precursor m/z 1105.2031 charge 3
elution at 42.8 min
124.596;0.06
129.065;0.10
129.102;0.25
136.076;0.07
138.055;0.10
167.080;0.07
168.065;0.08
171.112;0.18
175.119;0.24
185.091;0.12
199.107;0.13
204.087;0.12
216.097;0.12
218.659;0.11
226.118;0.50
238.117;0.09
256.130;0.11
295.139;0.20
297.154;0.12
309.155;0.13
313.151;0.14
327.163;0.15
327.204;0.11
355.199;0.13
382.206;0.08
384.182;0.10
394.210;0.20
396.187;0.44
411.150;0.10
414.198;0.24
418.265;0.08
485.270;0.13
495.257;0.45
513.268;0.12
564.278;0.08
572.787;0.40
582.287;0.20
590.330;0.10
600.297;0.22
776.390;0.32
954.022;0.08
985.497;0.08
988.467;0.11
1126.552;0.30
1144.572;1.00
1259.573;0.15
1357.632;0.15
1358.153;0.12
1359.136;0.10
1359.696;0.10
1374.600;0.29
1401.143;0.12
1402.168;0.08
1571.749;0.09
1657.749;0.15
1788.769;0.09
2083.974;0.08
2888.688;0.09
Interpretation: TPQSVSPVPSAVSSAAASQTSNDPRDGESQVTR
Confidence: 90%
Modifications: none
Molecular formula: C134H221N43O55
Mass error: +1.7 ppm
Explained intensity: 68%
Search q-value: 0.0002
From protein: non-specific serine/threonine protein kinase (ALT_6388, A0AAN4TCQ4)
Location: 2-34
Measured neutral mass: 3312.587 Da
Residues whose order the peaks leave open: T1-P2, P7-N22, P24-D26, G27-E28, S29-T32
Marked peaks:
int(SP-18) 167.080
a2 171.112
y1 175.119
int(SP) 185.091
b2 199.107
int(QS) 216.097
int(PQ) 226.118
int(PSA-18) 238.117
int(PSA) 256.130
int(PQS-18) 295.139
b3-18 309.155
int(PQS) 313.151
b3 327.163
int(VPSA) 355.199
b4-18 396.187
b4 414.198
a5 485.270
b5-18 495.257
b5 513.268
y10-17(2+) 564.278
y10(2+) 572.787
b6-18 582.287
y5 590.330
b6 600.297
y7 776.390
y10-18 1126.552
y10 1144.572
y11 1259.573
y27(2+) 1357.632
y28(2+) 1401.143

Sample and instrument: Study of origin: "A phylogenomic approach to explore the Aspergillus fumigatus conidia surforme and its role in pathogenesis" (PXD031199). Recorded for this sample: material: conidial surface peptides (trypsin shaving); medium: potato dextrose agar. Enzyme used for proteolysis: trypsin. These spectra were measured on Q Exactive HF.